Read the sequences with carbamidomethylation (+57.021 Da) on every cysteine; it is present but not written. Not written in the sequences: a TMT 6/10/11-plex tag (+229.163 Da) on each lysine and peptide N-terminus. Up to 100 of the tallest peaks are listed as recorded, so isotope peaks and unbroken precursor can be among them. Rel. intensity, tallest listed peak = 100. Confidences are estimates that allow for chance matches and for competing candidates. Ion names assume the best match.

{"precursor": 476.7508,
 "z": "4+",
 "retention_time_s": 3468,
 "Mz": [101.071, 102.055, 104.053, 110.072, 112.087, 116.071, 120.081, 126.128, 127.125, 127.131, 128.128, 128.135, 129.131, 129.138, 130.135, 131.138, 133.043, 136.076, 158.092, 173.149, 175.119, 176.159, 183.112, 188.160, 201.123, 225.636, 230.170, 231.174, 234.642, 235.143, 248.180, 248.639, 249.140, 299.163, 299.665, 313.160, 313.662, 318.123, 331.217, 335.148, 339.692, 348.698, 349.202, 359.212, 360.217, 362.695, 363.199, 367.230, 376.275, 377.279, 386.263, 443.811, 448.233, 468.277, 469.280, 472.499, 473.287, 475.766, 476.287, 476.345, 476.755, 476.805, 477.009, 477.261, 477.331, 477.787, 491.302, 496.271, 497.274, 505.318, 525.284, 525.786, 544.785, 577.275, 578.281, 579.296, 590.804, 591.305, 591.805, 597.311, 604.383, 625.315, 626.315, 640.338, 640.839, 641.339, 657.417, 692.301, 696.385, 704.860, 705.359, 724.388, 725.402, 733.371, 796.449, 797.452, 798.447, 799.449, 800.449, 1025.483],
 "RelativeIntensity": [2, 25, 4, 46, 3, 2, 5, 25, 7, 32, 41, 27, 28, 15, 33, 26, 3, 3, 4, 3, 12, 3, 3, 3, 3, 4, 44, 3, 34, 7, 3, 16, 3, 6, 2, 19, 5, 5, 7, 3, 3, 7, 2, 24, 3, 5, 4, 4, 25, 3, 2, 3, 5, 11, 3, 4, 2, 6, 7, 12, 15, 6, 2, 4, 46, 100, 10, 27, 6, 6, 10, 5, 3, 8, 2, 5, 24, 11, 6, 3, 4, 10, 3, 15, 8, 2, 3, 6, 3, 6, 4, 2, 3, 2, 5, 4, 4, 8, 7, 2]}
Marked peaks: 110.072: imm(H), 230.170: intact tag, 128.128: reporter ion, 130.135: reporter ion, 127.131: reporter ion, 129.131: reporter ion, 128.135: reporter ion, 496.271: b2+, 131.138: reporter ion, 126.128: reporter ion, 102.055: imm(E), 359.212: b1+, 590.804: y7++, 313.160: b3++, 248.639: b2++, 640.338: y8++, 129.138: reporter ion, 175.119: y1+, 591.305: y7++ isotope, 468.277: a2+, 525.284: y6++, 625.315: b3+, 640.839: y8++ isotope, 577.275: y4+, 127.125: reporter ion, 331.217: a1+, 704.860: y9++, 591.805: y7++ 2nd isotope, 692.301: y5+, 497.274: b2+ isotope, 362.695: b4++, 448.233: y3+, 525.786: y6++ isotope, 313.662: b3++ isotope, 318.123: y2-NH3+, 363.199: b4++ isotope, 705.359: y9++ isotope, 104.053: imm(M), 158.092: y1-NH3+, 360.217: b1+ isotope, 133.043: imm(C(cam)), 231.174: intact tag isotope, 626.315: b3+ isotope, 249.140: b2++ isotope, 696.385: a4+, 335.148: y2+, 469.280: a2+ isotope, 112.087: imm(R-NH3), 733.371: internal MKDE, 641.339: y8++ 2nd isotope, 578.281: y4+ isotope, 724.388: b4+
Top candidate: EHEVMKDELCR
Match probability: 99%
Lower-ranked matches: none in contention
Molecular formula: C74[13C]8H136N20[15N]2O25S2
Calculated mass: 1902.9697 Da
Protein: Microfibril associated protein 5 (MFAP5, A0A8I3Q7F2)
Protein positions: 150-160
Protein's organism: Canis lupus
Order taken from the database: none

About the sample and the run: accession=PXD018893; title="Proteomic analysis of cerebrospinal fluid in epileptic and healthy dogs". Sample: Canis lupus familiaris. Experimental condition: material: cerebrospinal fluid. The digesting enzyme was trypsin. Mass spectrometer used: Q Exactive Plus.